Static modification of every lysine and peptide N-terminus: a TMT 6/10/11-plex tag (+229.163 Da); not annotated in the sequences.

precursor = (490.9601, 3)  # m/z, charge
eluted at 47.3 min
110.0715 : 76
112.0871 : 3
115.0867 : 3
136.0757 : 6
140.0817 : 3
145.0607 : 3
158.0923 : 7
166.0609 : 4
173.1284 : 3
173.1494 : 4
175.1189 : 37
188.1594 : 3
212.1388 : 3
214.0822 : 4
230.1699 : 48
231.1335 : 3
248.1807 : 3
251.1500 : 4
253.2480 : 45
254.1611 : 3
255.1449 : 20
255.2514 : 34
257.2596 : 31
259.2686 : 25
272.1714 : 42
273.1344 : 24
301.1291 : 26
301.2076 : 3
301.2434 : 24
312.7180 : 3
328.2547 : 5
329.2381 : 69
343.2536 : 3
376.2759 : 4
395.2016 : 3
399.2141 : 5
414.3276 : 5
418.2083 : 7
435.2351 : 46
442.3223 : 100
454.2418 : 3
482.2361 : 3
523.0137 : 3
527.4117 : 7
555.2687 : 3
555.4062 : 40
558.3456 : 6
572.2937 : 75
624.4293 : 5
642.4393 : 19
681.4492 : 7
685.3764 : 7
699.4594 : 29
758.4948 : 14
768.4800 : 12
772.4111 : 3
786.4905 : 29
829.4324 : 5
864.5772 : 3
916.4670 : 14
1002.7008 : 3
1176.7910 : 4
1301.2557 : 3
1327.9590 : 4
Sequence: VLISGSIHYPR (very strong)
Elemental formula: C65[13C]4H112N17[15N]O17
Explained intensity: 79%
Backbone bonds with an ion: 10 of 10
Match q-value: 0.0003
Observed mass: 1469.858 Da
Order taken from the database: none
Peak identities: 175.1189 y_1, 272.1714 y_2, 435.2351 y_3, 572.2937 y_4, 685.3764 y_5, 772.4111 y_6, 829.4324 y_7, 916.4670 y_8, 329.2381 b_1, 442.3223 b_2, 555.4062 b_3, 642.4393 b_4, 699.4594 b_5, 786.4905 b_6, 158.0923 y_1-NH3, 254.1611 y_2-H2O, 255.1449 y_2-NH3, 418.2083 y_3-NH3, 555.2687 y_4-NH3, 624.4293 b_4-H2O, 681.4492 b_5-H2O, 768.4800 b_6-H2O, 301.2434 a_1, 414.3276 a_2, 527.4117 a_3, 758.4948 a_6, 145.0607 int SG, 251.1500 int IH, 273.1344 int HY-CO, 301.1291 int HY, 395.2016 int GSIH, 110.0715 H immonium, 112.0871 R-NH3 immonium, 136.0757 Y immonium, 230.1699 cleaved tag

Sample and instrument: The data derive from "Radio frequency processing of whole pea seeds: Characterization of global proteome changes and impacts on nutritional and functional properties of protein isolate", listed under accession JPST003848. The sample was sourced from Lathyrus oleraceus subsp. oleraceus. The sample: material: seed protein isolate. Digestion of the proteins employed trypsin. The mass spectrometer used for acquisition was Q Exactive.